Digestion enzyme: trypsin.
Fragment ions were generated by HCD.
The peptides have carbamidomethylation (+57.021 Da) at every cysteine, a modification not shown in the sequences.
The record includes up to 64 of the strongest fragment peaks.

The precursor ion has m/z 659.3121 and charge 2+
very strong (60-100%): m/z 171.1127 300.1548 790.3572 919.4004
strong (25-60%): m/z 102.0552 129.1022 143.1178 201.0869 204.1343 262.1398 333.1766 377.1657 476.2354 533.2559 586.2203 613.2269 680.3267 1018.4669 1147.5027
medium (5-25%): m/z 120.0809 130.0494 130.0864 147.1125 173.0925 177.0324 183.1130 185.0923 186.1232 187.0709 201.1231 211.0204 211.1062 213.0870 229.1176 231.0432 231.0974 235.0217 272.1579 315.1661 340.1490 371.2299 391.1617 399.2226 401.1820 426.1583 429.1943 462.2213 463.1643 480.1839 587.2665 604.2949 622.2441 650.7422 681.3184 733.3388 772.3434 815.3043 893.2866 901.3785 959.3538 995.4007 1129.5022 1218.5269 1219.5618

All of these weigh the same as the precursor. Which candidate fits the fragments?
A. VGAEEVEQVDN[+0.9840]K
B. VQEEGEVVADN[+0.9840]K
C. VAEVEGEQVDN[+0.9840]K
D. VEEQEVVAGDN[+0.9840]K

Select C (VAEVEGEQVDN[+0.9840]K). A count of matched b and y ions gives 7 for A, 4 for B, 13 for C and 6 for D.

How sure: confident
Peak assignments: 171.1127 (b_2); 300.1548 (b_3); 919.4004 (y_8); 790.3572 (y_7); 143.1178 (a_2); 1018.4669 (y_9); 262.1398 (y_2); 129.1022 (y_1-H2O); 377.1657 (y_3); 201.0869 (internal AE); 102.0552 (immonium E); 1147.5027 (y_10); 476.2354 (y_4); 147.1125 (y_1); 429.1943 (internal AEVE); 229.1176 (internal EV); 201.1231 (internal EV-CO); 130.0864 (y_1-NH3); 587.2665 (y_5-NH3); 399.2226 (b_4); 173.0925 (internal AE-CO); 604.2949 (y_5); 371.2299 (a_4); 1129.5022 (y_10-H2O); 733.3388 (y_6); 772.3434 (y_7-H2O); 272.1579 (a_3); 211.1062 (internal EV-H2O); 187.0709 (internal EG)